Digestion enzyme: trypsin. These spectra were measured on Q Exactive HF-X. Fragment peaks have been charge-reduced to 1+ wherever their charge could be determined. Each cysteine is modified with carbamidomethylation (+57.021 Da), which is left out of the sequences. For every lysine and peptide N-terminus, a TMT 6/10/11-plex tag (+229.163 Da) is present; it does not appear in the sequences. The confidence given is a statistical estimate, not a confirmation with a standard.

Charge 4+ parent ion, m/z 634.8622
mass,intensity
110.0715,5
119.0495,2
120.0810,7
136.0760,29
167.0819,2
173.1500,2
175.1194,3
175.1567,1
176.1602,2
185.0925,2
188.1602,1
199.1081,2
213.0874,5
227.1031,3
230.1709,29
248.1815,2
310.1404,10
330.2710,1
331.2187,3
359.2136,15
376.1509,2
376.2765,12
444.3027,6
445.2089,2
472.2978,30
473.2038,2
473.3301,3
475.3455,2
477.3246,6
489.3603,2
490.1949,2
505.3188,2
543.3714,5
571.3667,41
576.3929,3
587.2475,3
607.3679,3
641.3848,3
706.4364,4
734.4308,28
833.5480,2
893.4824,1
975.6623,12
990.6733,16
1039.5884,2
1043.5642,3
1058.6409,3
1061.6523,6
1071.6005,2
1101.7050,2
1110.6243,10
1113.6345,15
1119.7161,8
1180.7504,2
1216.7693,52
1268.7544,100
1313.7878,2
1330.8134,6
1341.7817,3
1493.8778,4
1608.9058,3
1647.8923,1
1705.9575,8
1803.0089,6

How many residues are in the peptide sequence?
Length: 16 residues.

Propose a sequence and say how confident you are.
ELVYPPDYNPEGKVTK, probability 99%

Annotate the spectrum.
| m/z | ion |
|---|---|
| 376.28 | y1 |
| 477.32 | y2 |
| 576.39 | y3 |
| 990.67 | y5 |
| 1119.72 | y6 |
| 1216.77 | y7 |
| 1330.81 | y8 |
| 1493.88 | y9 |
| 1608.91 | y10 |
| 1705.96 | y11 |
| 1803.01 | y12 |
| 359.21 | b1 |
| 472.30 | b2 |
| 571.37 | b3 |
| 734.43 | b4 |
| 1043.56 | b7 |
| 1101.71 | y6-H2O |
| 1313.79 | y8-NH3 |
| 331.22 | a1 |
| 444.30 | a2 |
| 543.37 | a3 |
| 706.44 | a4 |
| 185.09 | PD-CO internal |
| 199.11 | PE-CO internal |
| 213.09 | PD internal |
| 227.10 | PE internal |
| 310.14 | PPD internal |
| 376.15 | PDY internal |
| 473.20 | YPPD internal |
| 490.19 | PDYN internal |
| 587.25 | PPDYN internal |
| 641.38 | PEGK internal |
| 136.08 | immonium Y |
| 230.17 | whole tag |